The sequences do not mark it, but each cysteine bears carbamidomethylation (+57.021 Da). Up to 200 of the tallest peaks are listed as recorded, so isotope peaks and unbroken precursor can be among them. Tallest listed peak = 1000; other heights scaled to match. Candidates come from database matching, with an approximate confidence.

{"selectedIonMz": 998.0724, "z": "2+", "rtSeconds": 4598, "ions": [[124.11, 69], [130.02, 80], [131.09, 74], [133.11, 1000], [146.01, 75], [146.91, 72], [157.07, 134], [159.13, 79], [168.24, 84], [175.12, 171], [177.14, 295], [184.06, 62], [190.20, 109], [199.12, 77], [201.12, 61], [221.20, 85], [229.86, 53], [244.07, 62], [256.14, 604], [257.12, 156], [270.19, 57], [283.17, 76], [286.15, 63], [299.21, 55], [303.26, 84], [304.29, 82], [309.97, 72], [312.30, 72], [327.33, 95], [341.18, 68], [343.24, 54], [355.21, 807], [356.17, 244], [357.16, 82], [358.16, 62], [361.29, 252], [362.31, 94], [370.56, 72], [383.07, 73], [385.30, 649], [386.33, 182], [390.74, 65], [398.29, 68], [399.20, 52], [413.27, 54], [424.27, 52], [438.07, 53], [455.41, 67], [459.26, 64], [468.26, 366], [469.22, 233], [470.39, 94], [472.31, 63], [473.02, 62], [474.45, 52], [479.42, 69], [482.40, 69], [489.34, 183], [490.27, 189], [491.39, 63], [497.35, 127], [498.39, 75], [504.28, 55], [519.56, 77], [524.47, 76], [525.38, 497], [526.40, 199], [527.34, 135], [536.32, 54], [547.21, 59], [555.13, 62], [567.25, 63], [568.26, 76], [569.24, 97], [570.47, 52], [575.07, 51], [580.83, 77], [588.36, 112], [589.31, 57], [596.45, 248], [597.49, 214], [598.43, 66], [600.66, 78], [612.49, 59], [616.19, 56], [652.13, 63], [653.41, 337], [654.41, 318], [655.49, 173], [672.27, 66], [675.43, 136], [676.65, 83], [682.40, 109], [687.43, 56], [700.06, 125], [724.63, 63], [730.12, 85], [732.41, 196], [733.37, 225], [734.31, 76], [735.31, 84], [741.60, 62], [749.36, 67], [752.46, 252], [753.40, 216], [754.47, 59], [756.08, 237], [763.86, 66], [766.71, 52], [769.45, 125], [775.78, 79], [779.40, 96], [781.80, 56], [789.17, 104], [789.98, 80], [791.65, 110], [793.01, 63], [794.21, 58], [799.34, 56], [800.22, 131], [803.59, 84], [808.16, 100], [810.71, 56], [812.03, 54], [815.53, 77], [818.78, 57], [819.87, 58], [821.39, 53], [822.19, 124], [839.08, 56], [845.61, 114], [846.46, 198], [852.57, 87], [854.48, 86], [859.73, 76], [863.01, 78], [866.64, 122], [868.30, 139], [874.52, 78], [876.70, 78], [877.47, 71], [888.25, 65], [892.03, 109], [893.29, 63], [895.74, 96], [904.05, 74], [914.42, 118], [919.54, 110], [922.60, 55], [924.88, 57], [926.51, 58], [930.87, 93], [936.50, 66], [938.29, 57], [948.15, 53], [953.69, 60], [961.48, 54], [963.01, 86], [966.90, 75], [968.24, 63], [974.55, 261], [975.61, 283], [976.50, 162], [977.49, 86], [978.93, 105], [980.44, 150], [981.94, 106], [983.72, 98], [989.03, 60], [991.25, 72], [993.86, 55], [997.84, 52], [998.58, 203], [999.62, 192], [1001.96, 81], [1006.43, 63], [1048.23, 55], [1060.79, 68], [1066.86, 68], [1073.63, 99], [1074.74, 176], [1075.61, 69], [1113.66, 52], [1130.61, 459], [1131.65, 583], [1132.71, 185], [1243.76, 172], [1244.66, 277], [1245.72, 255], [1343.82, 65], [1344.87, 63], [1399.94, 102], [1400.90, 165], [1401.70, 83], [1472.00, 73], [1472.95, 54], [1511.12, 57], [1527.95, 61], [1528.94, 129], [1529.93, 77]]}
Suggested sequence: [Carbamyl]-LVVIGAGVIGVELGSVWQR
Confidence: fairly high, 90%
Modified residues: carbamylation on the N-terminus | Chemical formula: C91H151N25O25 | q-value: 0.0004 | Protein: Dihydrolipoyl dehydrogenase, mitochondrial (Dld, O08749) | Protein positions: 216-234 | Stretches of unproven order: none
Fragment matches: 157.07: b1, 159.13: immonium W, 175.12: y1, 256.14: b2, 286.15: y2-NH3, 303.26: y2, 327.33: a3, 355.21: b3, 356.17: b3 isotope, 468.26: b4, 489.34: y3, 497.35: a5, 525.38: b5, 526.40: b5 isotope, 588.36: y4, 589.31: y4 isotope, 596.45: b6, 653.41: b7, 675.43: y5, 732.41: y6, 752.46: b8, 845.61: y7, 922.60: b10, 974.55: y8, 1073.63: y9, 1130.61: y10, 1243.76: y11

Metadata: Species of origin: Mus musculus. The peptides come from proteins digested with trypsin. Fragmentation by HCD; spectra measured on Orbitrap Fusion ETD. MS2 resolution: low (0.5 m/z tolerance).